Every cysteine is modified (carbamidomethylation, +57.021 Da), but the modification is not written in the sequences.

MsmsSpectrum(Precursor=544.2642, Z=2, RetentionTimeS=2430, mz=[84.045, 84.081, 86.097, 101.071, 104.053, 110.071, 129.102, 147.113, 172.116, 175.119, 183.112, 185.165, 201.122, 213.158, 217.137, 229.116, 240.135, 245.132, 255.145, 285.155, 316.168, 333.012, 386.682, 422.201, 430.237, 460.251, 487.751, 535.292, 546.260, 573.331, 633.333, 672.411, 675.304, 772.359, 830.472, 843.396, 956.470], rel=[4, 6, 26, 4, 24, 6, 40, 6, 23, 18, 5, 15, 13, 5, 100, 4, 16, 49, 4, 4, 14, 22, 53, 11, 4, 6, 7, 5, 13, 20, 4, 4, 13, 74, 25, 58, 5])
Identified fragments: 175.119 = y1, 546.260 = y4, 675.304 = y5, 772.359 = y6, 386.682 = y6(2+), 843.396 = y7, 422.201 = y7(2+), 956.470 = y8, 245.132 = b2, 316.168 = b3, 217.137 = a2, 84.045 = E-18 immonium, 86.097 = L/I immonium, 101.071 = Q immonium, 104.053 = M immonium
Proposed sequence: MIAPENQER
Posterior probability: 0.99
Mods: none; Precursor mass error: +1.0 ppm; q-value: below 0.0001; Species: Pseudomonas aeruginosa; Neutral mass: 1086.514 Da

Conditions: The biological source of the sample is Pseudomonas aeruginosa PAO1. Sample conditions: strain: PAO1; material: cell lysate; medium: iron-starvation medium. Digestion enzyme: trypsin. Analysis was carried out on Q Exactive.